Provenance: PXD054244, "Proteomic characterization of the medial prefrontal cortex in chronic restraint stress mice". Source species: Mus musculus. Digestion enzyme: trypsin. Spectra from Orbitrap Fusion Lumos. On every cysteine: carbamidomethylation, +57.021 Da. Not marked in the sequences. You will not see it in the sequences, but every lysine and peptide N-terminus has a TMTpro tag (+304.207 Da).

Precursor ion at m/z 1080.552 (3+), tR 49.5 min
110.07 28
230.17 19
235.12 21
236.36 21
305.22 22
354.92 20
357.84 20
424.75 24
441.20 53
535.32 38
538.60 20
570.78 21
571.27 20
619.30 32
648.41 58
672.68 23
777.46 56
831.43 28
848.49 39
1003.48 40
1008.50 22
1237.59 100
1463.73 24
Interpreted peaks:
* 110.07 = immonium H
* 235.12 = PH internal
* 305.22 = tag ion
* 441.20 = PDID internal
* 535.32 = b2
* 570.78 = y10²⁺
* 619.30 = y11²⁺
* 648.41 = b3
* 777.46 = b4
* 831.43 = y7
* 848.49 = b5
* 1003.48 = y9
* 1008.50 = b6
* 1237.59 = y11
* 1463.73 = y13
Suggested sequence: MVIEACSLQPDIDILPHGDQTQIGER (prob. 90%)
Modifications: only the fixed ones; Calculated monoisotopic mass: 3238.6287 Da; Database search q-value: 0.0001; Precursor neutral mass: 3238.634 Da